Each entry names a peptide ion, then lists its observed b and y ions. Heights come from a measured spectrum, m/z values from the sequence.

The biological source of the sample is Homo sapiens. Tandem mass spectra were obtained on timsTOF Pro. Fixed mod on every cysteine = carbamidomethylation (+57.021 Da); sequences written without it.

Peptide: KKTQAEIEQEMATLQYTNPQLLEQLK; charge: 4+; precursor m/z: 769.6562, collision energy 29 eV
388.2554 = 6 = y3;
400.2372 = 61 = b7^2;
464.7585 = 11 = b8^2;
484.7924 = 100 = y8^2;
486.3035 = 93 = b4;
517.2980 = 18 = y4;
541.8138 = 31 = y9^2;
557.3406 = 47 = b5;
630.3821 = 28 = y5;
658.8294 = 75 = b11^2;
686.3832 = 53 = b6;
694.3480 = 35 = b12^2;
743.4662 = 45 = y6;
744.8718 = 21 = b13^2;
799.4672 = 10 = b7;
801.4138 = 33 = b14^2;
865.4431 = 56 = b15^2;
871.5247 = 39 = y7;
928.5098 = 32 = b8;
946.9747 = 36 = b16^2;
968.5775 = 54 = y8;
997.4986 = 30 = b17^2;
1054.5200 = 40 = b18^2;
1082.6205 = 30 = y9;
1167.0757 = 55 = b20^2

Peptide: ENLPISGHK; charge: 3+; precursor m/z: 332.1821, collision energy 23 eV
284.1717 = 41 = y2;
319.6847 = 56 = y6^2;
341.1932 = 38 = y3;
357.1768 = 43 = b3;
376.2267 = 30 = y7^2;
428.2252 = 100 = y4;
454.2296 = 32 = b4;
541.3093 = 50 = y5;
638.3621 = 27 = y6

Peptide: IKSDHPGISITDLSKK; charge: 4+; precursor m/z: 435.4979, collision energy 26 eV
362.2398 = 65 = y3;
424.7349 = 71 = b8^2;
468.2509 = 68 = b9^2;
475.3239 = 64 = y4;
581.3042 = 100 = b5;
590.3508 = 75 = y5;
691.3985 = 68 = y6;
891.5146 = 58 = y8

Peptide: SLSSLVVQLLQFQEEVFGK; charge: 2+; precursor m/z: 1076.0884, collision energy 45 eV
450.2711 = 83 = y4;
587.3399 = 52 = b6;
708.3563 = 100 = y6;
814.4669 = 56 = b8;
836.4149 = 82 = y7;
927.5510 = 61 = b9;
983.4833 = 63 = y8;
1111.5419 = 25 = y9

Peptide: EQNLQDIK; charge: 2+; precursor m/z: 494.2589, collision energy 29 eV
260.1969 = 99 = y2;
372.1514 = 100 = b3;
375.2238 = 100 = y3;
485.2354 = 20 = b4;
503.2824 = 68 = y4;
616.3665 = 81 = y5;
730.4094 = 59 = y6;
841.4050 = 23 = b7;
858.4680 = 43 = y7